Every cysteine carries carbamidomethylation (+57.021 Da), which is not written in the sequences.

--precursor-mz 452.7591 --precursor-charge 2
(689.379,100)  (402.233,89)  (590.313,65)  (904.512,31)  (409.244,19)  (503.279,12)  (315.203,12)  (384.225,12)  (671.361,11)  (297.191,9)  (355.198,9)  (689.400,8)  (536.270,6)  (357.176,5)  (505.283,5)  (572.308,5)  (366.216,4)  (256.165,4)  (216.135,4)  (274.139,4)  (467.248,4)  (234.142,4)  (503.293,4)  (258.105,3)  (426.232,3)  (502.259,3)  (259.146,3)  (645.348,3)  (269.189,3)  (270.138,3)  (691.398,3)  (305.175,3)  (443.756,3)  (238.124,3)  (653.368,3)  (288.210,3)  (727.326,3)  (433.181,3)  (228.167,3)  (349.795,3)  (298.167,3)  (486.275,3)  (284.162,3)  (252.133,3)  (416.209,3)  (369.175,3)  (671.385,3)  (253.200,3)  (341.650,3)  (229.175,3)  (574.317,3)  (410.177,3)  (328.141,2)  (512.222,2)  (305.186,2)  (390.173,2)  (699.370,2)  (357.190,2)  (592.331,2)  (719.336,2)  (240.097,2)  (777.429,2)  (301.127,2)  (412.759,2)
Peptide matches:
1. SKVSTPASK	99%
Mods: none
Elemental formula: C38H69N11O14
Calculated monoisotopic mass: 903.5025 Da
Precursor error: +1.2 ppm
Backbone bonds with an ion: 7 of 8
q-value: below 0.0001
Organism: Caulobacter vibrioides
Identified fragments:
y2 234.142
y3 305.186
y6 590.313
y7 689.379
y8²⁺ 409.244
b2 216.135
b3 315.203
b4 402.233
b5 503.279
b7 671.361
y6-H2O 572.308
b3-H2O 297.191
b4-H2O 384.225
b7-H2O 653.368
precursor-H2O²⁺ 443.756
precursor 904.512
internal-STPA 357.176

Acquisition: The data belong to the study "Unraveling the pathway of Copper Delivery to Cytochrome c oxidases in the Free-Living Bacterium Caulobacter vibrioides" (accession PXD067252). The sample derives from Caulobacter vibrioides NA1000. Sample details: strain: NA1000; material: whole cells. The protein sample was treated with trypsin for digestion. These spectra were measured on timsTOF Pro.